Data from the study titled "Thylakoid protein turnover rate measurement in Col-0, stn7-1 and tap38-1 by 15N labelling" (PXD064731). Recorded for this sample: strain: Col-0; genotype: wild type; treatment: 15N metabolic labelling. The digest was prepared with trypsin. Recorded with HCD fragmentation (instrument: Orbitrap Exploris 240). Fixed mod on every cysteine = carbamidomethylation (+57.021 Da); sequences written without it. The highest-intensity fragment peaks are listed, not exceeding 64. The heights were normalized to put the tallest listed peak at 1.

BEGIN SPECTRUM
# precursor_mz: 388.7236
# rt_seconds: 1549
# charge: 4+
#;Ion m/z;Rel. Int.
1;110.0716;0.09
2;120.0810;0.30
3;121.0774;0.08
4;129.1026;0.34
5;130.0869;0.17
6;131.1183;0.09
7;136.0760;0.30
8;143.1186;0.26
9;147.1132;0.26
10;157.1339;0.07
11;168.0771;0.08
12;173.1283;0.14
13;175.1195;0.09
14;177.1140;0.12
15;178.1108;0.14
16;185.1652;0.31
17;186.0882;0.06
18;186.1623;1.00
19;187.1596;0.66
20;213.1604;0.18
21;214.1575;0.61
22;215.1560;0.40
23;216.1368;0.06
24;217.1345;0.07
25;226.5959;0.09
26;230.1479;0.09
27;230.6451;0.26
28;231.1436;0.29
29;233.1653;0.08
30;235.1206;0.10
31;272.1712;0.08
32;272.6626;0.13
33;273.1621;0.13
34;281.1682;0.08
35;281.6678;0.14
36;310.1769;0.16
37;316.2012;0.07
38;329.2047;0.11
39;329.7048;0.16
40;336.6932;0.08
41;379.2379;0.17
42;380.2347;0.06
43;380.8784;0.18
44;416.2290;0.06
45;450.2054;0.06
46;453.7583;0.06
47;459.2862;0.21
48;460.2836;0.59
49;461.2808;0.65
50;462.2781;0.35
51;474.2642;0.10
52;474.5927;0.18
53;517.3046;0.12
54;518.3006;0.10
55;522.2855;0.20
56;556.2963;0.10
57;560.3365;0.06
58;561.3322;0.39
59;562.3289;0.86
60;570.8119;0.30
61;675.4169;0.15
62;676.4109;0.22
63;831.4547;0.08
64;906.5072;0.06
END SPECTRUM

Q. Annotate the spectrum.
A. y1 +K at 147.1132, y2 +Y at 310.1769, y7 at 906.5072, y7^2 at 453.7583, y8^2 +H at 522.2855, y9^2 +P at 570.8119, y9^3 at 380.8784, b7^2 at 380.2347, y1-H2O at 129.1026, y1-NH3 at 130.0869, a2 at 214.1575, immonium H at 110.0716, immonium Y at 136.0760

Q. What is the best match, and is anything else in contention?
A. IQGIPHLRPTEYK
Confidence: 99%
Lower-ranked matches: none close

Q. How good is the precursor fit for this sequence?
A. Theoretical m/z = 388.7215, thus error = +5.4 ppm.